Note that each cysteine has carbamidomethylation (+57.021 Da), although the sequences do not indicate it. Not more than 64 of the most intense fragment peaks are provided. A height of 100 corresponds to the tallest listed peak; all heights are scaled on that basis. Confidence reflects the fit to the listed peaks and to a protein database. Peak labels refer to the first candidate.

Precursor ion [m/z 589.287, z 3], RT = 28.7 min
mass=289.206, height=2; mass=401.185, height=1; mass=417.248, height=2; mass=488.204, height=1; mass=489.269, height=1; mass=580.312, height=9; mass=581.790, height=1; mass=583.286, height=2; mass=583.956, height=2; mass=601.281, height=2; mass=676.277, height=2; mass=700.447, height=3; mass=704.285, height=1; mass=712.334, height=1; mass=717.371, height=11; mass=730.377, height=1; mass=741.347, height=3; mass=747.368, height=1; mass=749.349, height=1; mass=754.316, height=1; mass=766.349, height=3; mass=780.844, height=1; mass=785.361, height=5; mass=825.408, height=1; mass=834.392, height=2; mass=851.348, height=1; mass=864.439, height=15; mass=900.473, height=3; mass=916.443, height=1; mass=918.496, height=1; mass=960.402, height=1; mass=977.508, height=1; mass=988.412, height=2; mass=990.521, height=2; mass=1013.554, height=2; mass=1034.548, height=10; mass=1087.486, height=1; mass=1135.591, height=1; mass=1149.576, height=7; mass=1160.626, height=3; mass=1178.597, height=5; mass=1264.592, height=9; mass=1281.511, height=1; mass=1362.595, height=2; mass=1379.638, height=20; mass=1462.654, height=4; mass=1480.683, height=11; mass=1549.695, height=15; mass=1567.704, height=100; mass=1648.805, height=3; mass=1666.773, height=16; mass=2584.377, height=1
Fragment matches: 417.248 -> y3, 489.269 -> y7++, 580.312 -> y4, 583.286 -> prec-H2O+++, 717.371 -> y5, 864.439 -> y6, 977.508 -> y7, 1034.548 -> y8, 1149.576 -> y9, 1264.592 -> y10, 1362.595 -> y11-NH3, 1379.638 -> y11, 1462.654 -> y12-H2O, 1480.683 -> y12, 1549.695 -> y13-H2O, 1567.704 -> y13, 1666.773 -> y14
Interpretation: VVSTN(deam)DDGLFHYEIR
ID confidence: 98%
Mods: deamidation on N5
Formula: C78H116N20O27
Calculated mass: 1764.8319 Da
Share of listed intensity explained: 78%
Backbone bonds with an ion: 12 of 14
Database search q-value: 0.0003
Observed mass: 1764.839 Da

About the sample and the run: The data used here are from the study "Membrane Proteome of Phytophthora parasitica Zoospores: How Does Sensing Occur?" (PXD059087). The sample was taken from Phytophthora nicotianae. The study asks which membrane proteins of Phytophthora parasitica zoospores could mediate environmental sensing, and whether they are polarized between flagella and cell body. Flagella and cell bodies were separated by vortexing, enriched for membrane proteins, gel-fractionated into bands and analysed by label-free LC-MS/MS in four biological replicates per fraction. Recorded for this sample: material: zoospore flagella membrane fraction; time: zoospore stage; medium: V8 liquid medium, then 2% water agar for 7 days, zoospores released in water; extract: membrane-enriched (Mem-PER), SDS-PAGE gel band in-gel tryptic digest. Cleavage enzyme: trypsin. Instrument for these spectra: timsTOF Pro.